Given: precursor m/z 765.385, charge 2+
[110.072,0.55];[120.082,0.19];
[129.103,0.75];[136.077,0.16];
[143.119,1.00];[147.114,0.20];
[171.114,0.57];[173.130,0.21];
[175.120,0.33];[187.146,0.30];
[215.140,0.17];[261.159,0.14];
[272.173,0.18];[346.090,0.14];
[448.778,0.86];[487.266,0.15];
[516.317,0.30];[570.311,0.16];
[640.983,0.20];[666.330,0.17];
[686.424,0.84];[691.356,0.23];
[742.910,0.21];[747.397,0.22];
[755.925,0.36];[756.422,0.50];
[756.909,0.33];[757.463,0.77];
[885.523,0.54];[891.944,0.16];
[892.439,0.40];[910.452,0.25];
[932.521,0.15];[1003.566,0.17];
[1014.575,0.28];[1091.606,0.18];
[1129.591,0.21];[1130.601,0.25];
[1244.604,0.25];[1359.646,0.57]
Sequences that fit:
#1 AVDDDEQAGIEIVR, probability 0.99
Mods: none | Elemental formula: C63H104N18O26 | Theoretical neutral mass: 1528.7369 Da | Share of listed intensity explained: 41% | Precursor neutral mass: 1528.755 Da | Order taken from the database: A1-V2, D5-E6, G9-I10, E11-V13
Peak assignments:
143.119 → a2+
686.424 → y6+
757.463 → y7+
1359.646 → y12+
171.114 → b2+
885.523 → y8+
175.120 → y1+
516.317 → y4+
1130.601 → y10+ iso1
1129.591 → y10+
346.090 → int(DDD)

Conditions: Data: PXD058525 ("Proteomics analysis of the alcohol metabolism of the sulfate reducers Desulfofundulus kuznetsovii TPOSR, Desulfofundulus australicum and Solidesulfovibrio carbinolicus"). Conditions of this sample: material: cells; genotype: wild type; treatment: electron donor: methanol; dose: 20 mM; medium: sulfate basal medium with cobalt and vitamin B12; time: mid-exponential phase. Peptides were produced with trypsin as the protease. Spectra were recorded on Orbitrap Exploris 480 using HCD fragmentation.